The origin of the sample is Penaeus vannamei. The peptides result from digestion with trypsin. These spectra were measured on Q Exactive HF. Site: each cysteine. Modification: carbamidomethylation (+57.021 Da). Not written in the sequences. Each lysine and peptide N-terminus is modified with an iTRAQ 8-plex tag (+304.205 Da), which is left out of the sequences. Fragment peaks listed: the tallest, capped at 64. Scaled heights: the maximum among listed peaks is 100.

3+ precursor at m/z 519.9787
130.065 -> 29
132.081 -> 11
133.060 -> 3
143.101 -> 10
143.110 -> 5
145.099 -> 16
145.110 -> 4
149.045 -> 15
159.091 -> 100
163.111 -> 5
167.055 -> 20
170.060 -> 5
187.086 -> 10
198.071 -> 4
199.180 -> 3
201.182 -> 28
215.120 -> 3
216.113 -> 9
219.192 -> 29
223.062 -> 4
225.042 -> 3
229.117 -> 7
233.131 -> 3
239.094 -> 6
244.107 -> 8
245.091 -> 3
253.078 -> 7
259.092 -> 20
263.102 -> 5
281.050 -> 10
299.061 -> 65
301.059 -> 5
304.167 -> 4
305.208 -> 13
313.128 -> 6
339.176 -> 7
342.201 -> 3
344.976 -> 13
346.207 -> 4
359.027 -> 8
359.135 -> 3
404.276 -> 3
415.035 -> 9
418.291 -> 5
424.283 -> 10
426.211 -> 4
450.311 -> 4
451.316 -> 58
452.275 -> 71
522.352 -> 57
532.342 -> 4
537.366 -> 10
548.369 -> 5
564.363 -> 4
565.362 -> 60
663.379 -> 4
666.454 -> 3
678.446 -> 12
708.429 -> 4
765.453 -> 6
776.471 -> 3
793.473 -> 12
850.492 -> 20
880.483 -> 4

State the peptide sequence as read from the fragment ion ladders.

Precursor neutral mass is 1556.914 Da (m/z 519.9787, charge state 3+).

With water plus a proton (19.018) as the starting point, the y ladder from the C-terminus reads:
y1 451.316: +432.298 = K(+304.21)
y2 522.352: +71.036 = A
y3 708.429: +186.077 = W
y4 765.453: +57.024 = G
y5 880.483: +115.030 = D
Gap between the last y ion and the whole peptide (MH+): 677.44 = a gap that this step does not resolve

b series, N-terminal end first, starting from the mass of a proton (1.007):
b1 452.275: +451.268 = F with the terminal +304.21
b2 565.362: +113.087 = L/I
b3 678.446: +113.084 = L/I
b4 793.473: +115.027 = D
b5 850.492: +57.019 = G
Last b ion to whole peptide (MH+, less water): 689.42 = a gap that this step does not resolve

The peptide FIIDGWAK is the match, with a theoretical mass of 1556.918 Da. These steps cannot tell L from I.

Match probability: 99%
Annotation:
159.091: imm. W
452.275: b1
565.362: b2
451.316: y1
522.352: y2
850.492: b5
305.208: tag ion
793.473: b4
678.446: b3
424.283: a1
537.366: a2
216.113: internal GW-28
244.107: internal GW
229.117: internal ID
765.453: y4
346.207: y3-17^2+
880.483: y5
708.429: y3
342.201: internal IID
359.135: internal DGW